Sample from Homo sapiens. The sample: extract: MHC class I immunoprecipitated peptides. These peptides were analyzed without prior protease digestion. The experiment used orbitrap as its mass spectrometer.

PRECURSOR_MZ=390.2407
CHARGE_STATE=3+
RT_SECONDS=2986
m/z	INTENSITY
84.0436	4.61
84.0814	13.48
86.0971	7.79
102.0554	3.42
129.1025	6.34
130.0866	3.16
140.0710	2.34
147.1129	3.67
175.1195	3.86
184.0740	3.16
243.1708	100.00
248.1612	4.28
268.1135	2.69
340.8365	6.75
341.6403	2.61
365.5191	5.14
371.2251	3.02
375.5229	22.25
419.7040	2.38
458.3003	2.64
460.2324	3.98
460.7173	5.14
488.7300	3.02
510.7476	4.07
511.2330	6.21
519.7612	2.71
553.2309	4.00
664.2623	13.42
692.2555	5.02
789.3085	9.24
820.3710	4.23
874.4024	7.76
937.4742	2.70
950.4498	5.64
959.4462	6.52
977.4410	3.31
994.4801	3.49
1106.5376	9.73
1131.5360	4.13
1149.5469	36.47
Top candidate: IVPDIAVGTKR
Probability: 50%
Next best: TQIKVTHLTK, 5%
Explained peaks (best match): 84.08 imm(K-NH3); 86.10 imm(L/I); 175.12 y1